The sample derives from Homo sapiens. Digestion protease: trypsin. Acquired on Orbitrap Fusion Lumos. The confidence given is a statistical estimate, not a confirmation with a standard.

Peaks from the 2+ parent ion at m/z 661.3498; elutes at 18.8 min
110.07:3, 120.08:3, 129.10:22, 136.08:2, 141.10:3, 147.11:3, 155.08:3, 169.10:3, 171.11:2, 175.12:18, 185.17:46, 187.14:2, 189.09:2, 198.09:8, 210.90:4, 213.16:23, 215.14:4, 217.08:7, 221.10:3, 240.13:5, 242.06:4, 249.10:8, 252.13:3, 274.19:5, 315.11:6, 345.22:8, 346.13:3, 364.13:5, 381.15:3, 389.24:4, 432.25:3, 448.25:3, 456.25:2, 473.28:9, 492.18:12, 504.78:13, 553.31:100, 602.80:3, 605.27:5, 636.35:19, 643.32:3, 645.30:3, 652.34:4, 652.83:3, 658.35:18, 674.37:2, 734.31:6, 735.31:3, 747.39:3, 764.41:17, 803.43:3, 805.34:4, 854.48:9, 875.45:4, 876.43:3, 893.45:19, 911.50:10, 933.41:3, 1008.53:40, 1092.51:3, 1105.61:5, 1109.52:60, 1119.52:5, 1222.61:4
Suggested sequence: VLTDEQYQAVR
Confidence in the match: very likely
PTMs: none
Chemical formula: C57H92N16O20
Cleavages seen: 9 of 10
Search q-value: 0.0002
Source protein: Apoptosis-associated speck-like protein containing a CARD (PYCARD, Q9ULZ3)
Order not fixed by the main ion series: T3-D4
Ion assignments:
136.08	Imm-Y
171.11	int AV
175.12	y1
185.17	a2
187.14	int LT-CO
189.09	int TD-CO
213.16	b2
215.14	int LT
217.08	int TD
274.19	y2
345.22	y3
346.13	int TDE
456.25	y4-NH3
473.28	y4
602.80	y10-H2O^2+
636.35	y5
652.34	parent-H2O^2+
652.83	parent-NH3^2+
747.39	y6-NH3
764.41	y6
875.45	y7-H2O
876.43	y7-NH3
893.45	y7
1109.52	y9
1222.61	y10